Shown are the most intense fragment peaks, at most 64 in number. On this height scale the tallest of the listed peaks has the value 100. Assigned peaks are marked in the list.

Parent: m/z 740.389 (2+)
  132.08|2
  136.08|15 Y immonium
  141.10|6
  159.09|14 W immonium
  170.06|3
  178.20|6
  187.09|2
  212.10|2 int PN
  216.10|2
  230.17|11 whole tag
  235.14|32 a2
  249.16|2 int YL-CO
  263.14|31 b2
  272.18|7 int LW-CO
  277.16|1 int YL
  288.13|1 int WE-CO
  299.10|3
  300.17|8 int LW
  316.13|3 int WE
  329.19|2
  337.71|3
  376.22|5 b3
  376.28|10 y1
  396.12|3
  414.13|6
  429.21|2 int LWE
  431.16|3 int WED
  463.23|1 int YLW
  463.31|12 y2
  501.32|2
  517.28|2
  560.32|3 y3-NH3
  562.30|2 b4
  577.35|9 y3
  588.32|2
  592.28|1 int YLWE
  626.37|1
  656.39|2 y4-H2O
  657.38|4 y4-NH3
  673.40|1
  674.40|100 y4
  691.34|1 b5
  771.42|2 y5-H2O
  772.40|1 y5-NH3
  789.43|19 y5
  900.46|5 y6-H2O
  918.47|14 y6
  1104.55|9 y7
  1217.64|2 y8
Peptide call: VYLWEDPNSK(tmt)
Match probability: 99%
Modifications: a TMT 6/10/11-plex tag on K10
Elemental formula: C66[13C]4H103N14[15N]O20
Backbone bonds with an ion: 8 of 9
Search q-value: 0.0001
Protein match: Fatty acid synthase (Fasn, P19096)
Residues: 958-967
Species: Mus musculus
Neutral mass: 1478.763 Da
Stretches of unproven order: V1-Y2

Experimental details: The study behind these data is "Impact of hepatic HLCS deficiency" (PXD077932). The specimen is from Mus musculus. Sample details: run type: fraction series; material: liver; genotype: Hlcs floxed; time: 24 h fasted; tmt mix: eGFP-injected control and iCre-injected Hlcs liver knockout; fraction: 15. The peptides result from digestion with trypsin. Fragmentation: HCD; instrument: Orbitrap Fusion Lumos.